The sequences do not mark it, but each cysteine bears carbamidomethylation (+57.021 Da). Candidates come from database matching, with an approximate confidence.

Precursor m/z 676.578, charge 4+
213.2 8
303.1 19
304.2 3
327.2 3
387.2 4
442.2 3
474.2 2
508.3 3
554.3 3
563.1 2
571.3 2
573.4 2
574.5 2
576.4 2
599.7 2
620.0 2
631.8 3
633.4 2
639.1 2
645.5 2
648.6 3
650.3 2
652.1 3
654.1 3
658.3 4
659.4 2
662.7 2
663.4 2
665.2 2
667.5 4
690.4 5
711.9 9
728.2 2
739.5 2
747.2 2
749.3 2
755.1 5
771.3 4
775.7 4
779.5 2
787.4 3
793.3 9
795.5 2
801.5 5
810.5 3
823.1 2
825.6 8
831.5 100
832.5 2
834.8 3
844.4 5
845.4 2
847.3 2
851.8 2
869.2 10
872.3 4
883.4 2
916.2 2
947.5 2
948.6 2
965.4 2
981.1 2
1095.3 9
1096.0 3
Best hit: VLNDEFGIEHGIMTTVHAYTGDQR
Est. probability: 0.99
PTMs: none
Formula: C117H179N33O39S
Theoretical neutral mass: 2702.2759 Da
Cleavages seen: 7 of 23
Source protein: Glyceraldehyde-3-phosphate dehydrogenase (H641_06730, U1EWK7)
Organism: Cutibacterium granulosum
Order not shown by the fragments: V1-L2, F6-H17, A18-Y19, T20-D22, Q23-R24
Peak identities:
303.1 y2
576.4 y5
810.5 y7
711.9 y19³⁺
831.5 y22³⁺
213.2 b2
327.2 b3
442.2 b4
554.3 b5-NH3
793.3 y7-NH3 or y21³⁺

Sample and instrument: The specimen is from Cutibacterium granulosum DSM 20700. The peptides result from digestion with trypsin. Spectra were recorded on Orbitrap Fusion Lumos using CID fragmentation. The fragment scans are low resolution (about ±0.5 m/z).